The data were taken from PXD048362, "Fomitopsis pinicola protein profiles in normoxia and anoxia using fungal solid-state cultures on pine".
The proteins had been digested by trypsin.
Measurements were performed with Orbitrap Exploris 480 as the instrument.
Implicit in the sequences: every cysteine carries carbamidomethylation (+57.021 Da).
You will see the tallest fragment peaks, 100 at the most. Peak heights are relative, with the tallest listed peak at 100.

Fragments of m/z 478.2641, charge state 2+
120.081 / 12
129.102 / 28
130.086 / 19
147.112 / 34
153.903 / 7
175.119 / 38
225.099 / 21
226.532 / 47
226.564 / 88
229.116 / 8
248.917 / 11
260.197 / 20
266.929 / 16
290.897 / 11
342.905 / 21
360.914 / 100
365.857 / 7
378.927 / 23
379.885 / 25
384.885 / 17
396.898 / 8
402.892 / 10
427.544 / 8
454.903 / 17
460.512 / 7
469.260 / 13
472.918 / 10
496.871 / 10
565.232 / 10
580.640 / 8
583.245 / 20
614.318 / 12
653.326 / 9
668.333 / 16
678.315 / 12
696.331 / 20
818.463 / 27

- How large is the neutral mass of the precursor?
  The value is 954.514 Da, the product of (m/z − 1.00728) and 2.

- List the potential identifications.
  HSVDSGILK 0.99

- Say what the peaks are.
  y1 147.112
y2 260.197
y8 818.463
b2 225.099
b6 583.245
b7 696.331
y1-H2O 129.102
y1-NH3 130.086
b6-H2O 565.232
b7-H2O 678.315
a7 668.333
parent-H2O^2+ 469.260

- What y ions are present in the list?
  y1, y2 and y8.